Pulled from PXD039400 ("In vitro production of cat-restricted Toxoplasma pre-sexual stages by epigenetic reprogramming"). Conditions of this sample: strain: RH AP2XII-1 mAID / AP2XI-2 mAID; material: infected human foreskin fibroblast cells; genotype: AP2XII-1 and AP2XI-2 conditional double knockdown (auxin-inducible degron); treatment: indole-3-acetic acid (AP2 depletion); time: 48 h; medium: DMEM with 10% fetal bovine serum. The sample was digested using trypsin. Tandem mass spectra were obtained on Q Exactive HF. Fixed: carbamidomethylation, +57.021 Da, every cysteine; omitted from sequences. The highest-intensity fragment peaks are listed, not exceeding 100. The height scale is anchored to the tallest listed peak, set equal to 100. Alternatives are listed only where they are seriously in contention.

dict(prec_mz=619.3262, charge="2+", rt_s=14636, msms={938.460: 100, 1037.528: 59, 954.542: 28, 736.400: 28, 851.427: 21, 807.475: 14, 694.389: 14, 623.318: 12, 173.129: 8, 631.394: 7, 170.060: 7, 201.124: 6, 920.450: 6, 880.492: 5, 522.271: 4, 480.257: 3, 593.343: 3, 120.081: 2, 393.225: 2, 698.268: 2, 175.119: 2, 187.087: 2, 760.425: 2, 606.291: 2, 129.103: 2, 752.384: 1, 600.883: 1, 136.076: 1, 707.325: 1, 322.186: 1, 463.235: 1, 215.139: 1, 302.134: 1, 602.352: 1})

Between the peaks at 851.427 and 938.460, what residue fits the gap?
Observed 87.033, residue mass 87.032, matched to serine (S).

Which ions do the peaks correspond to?
120.08,imm F
173.13,a2
175.12,y1
201.12,b2
215.14,internal LT
302.13,internal VSD
322.19,y2
393.23,y3
522.27,y4
606.29,y5-17
623.32,y5
736.40,y6
851.43,y7
920.45,y8-18
938.46,y8
1037.53,y9

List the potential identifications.
SLVSDLTEAFR [0.99]

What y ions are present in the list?
y1, y2, y3, y4, y5, y6, y7, y8 and y9.

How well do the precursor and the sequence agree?
The expected m/z is 619.3248, making the error +2.3 ppm.

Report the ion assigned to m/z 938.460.
What appears at m/z 938.460 is y8, namely the last 8 residues (SDLTEAFR), charge 1+.

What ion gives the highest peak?
The signal at m/z 938.460 corresponds to y8, namely the last 8 residues (SDLTEAFR), charge 1+.